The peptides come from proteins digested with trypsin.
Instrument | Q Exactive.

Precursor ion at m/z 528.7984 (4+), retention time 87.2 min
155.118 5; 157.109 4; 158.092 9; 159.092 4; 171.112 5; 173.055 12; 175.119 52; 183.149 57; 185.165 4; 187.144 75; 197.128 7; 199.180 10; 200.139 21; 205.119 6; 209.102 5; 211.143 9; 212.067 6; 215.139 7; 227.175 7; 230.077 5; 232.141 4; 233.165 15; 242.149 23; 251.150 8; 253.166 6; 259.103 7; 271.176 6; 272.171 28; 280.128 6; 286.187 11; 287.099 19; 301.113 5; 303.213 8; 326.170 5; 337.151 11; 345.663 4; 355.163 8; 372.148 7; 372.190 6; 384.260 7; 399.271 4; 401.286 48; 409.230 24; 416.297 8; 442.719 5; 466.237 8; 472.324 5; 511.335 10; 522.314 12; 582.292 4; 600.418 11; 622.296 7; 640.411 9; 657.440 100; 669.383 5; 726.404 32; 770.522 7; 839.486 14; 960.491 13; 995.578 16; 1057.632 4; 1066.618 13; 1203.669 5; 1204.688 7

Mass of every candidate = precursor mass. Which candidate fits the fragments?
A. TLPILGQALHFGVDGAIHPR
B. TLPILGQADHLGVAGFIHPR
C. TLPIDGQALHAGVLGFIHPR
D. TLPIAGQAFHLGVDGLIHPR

Option C.

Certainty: very high
Explained peaks:
175.119 → y1+ +R
272.171 → y2+ +P
409.230 → y3+ +H
205.119 → y3++
522.314 → y4+ +I
669.383 → y5+ +F
726.404 → y6+ +G
839.486 → y7+ +L
995.578 → y9+ +GV
1066.618 → y10+ +A
1203.669 → y11+ +H
215.139 → b2+ +TL
157.109 → y1-H2O+
158.092 → y1-NH3+
197.128 → b2-H2O+
187.144 → a2+
301.113 → internal-DGQ
326.170 → internal-PID
372.148 → internal-DGQA